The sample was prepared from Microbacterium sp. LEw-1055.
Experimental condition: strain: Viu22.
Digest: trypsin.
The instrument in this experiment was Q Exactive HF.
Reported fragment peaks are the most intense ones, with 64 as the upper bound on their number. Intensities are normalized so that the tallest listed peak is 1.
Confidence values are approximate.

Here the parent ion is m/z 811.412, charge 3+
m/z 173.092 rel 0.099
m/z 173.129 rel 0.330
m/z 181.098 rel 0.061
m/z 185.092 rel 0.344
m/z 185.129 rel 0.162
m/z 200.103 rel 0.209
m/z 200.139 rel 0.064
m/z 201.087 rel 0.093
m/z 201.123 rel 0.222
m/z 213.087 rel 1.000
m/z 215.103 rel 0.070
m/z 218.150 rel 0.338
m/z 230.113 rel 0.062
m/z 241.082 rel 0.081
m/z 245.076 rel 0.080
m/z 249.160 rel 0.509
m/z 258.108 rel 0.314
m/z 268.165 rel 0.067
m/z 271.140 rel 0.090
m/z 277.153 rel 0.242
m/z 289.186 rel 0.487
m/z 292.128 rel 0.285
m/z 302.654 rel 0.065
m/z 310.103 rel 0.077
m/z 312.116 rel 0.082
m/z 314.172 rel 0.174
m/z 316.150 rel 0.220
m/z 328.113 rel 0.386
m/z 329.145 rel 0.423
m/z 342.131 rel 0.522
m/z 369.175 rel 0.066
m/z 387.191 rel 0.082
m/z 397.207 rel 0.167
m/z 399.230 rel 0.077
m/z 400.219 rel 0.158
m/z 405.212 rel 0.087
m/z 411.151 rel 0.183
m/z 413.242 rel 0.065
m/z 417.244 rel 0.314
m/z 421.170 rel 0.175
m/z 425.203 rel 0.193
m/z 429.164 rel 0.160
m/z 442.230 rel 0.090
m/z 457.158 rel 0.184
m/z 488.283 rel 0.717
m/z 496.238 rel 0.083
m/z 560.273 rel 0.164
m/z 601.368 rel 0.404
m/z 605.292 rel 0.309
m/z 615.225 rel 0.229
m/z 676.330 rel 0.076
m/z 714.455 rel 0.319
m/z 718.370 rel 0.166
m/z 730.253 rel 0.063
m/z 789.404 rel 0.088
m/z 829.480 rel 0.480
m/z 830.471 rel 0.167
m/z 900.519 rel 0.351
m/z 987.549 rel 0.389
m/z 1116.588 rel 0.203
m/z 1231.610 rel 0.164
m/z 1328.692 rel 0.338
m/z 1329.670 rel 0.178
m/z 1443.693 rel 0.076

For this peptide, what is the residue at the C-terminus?
It is lysine (K).

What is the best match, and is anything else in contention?
LYQEALATVDPDESADLLAQAAK, probability 0.99

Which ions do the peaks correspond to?
* 173.092 = internal AT
* 185.092 = internal DP-28
* 185.129 = internal AL
* 200.103 = internal AQ
* 200.139 = y2-18
* 201.087 = internal EA
* 201.123 = y2-17
* 213.087 = internal DP
* 215.103 = internal VD
* 218.150 = y2
* 230.113 = internal QE-28
* 245.076 = internal DE
* 249.160 = a2
* 258.108 = internal QE
* 271.140 = internal AQA
* 277.153 = b2
* 289.186 = y3
* 292.128 = internal YQ
* 314.172 = internal EAL
* 316.150 = internal TVD
* 328.113 = internal DPD
* 329.145 = internal QEA
* 342.131 = internal PDE
* 400.219 = y4-17
* 405.212 = b3
* 413.242 = internal ADLL
* 417.244 = y4
* 421.170 = internal YQE
* 429.164 = internal PDES
* 442.230 = internal QEAL
* 457.158 = internal DPDE
* 488.283 = y5
* 601.368 = y6
* 605.292 = b5
* 615.225 = internal PDESAD
* 714.455 = y7
* 718.370 = b6
* 789.404 = b7
* 829.480 = y8
* 900.519 = y9
* 987.549 = y10
* 1116.588 = y11
* 1231.610 = y12
* 1328.692 = y13
* 1443.693 = y14

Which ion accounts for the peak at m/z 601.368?
The peak at m/z 601.368 is the ion y6, which here means the last 6 residues (LAQAAK), charge 1+.

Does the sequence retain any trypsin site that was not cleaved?
No, none.